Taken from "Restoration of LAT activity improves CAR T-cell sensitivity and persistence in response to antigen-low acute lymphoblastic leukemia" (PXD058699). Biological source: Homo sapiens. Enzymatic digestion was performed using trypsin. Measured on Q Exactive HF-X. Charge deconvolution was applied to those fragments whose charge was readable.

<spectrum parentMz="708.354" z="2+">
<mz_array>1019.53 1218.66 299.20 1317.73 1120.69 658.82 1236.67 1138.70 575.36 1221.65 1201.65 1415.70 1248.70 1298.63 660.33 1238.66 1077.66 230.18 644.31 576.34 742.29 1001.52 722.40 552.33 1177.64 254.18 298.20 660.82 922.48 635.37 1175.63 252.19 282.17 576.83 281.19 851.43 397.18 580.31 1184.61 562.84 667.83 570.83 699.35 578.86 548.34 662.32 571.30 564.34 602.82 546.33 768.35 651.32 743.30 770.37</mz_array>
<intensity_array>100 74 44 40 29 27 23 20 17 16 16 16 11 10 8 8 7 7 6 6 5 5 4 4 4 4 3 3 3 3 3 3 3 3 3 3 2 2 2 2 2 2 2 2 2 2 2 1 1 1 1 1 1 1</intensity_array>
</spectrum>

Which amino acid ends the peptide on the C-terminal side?
The residue is lysine (K).

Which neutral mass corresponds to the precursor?
The neutral mass is 1414.693 Da, from (m/z − 1.00728) × 2.

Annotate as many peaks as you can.
mz,ion
252.19,y2
299.20,b3-H3PO4
397.18,b3
576.34,y11++
576.83,y11++ iso1
635.37,y6
699.35,precursor-H2O++
722.40,y7
851.43,y8
922.48,y9
1001.52,y10-H2O
1019.53,y10
1248.70,y12
1415.70,precursor

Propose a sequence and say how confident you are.
S(ph)PK(+4)PAESPQSATK(+4)
How sure: near certain, 99%

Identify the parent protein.
Zinc finger protein 318 (ZNF318, Q5VUA4), residues 1037 to 1049.

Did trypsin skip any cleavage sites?
Count: 0.